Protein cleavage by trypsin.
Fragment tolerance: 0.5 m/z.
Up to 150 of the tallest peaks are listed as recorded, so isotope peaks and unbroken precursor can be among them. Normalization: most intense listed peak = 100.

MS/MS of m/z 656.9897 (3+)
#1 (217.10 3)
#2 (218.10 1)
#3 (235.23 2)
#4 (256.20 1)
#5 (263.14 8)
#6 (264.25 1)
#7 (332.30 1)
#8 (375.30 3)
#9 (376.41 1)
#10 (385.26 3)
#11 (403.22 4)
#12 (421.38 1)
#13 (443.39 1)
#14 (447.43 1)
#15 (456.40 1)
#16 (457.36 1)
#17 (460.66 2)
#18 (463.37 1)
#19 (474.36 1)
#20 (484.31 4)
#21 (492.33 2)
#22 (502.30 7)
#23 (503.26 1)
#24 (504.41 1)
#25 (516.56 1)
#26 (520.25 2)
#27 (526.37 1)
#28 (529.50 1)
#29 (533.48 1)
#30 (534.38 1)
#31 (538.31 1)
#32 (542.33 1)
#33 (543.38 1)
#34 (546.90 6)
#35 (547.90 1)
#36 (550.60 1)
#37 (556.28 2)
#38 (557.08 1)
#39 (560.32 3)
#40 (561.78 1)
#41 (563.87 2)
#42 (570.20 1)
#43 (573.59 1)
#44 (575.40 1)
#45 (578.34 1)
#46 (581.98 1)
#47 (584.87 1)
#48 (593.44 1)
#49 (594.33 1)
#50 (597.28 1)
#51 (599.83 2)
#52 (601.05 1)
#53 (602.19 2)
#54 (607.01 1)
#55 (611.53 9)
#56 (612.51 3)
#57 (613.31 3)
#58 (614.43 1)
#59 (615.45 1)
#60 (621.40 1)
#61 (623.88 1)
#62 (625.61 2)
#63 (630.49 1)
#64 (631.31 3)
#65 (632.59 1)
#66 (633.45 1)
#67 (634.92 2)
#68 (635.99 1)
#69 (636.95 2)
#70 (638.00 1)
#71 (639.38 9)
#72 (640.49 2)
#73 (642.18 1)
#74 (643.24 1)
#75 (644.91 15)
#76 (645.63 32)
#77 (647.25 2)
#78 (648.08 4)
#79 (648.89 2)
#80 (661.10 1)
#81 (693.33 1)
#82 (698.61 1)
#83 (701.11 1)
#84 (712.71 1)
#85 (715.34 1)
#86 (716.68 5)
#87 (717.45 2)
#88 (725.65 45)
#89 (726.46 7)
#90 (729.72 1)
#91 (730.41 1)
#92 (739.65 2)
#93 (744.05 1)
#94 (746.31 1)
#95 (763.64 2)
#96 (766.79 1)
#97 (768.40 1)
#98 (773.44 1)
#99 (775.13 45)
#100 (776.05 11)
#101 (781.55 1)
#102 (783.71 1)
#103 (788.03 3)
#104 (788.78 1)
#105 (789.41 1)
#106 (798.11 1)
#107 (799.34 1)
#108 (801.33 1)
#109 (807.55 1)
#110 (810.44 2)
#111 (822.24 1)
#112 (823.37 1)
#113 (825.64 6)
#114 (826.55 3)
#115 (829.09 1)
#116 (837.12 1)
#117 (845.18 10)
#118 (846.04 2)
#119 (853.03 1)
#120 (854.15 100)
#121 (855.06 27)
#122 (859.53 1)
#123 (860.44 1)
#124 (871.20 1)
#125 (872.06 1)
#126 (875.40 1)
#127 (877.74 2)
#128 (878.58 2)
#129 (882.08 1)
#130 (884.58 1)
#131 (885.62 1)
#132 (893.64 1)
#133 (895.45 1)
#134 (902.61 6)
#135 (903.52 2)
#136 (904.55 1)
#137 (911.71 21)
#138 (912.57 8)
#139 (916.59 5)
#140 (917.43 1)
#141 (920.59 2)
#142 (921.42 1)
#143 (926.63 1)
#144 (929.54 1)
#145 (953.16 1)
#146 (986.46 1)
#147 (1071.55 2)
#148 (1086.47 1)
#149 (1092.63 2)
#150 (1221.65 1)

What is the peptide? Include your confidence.
1) FDGTVEVEGDNFVIDGKK (very high)

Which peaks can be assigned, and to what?
235.23,a2
263.14,b2
403.22,b4-18
502.30,b5-18
503.26,b5-18 M+1
520.25,b5
546.90,y10^2
560.32,y5
611.53,y11^2
631.31,b6-18
725.65,y13^2
775.13,y14^2
825.64,y15^2
845.18,y16-18^2
854.15,y16^2
911.71,y17^2
920.59,y8
921.42,y8 M+1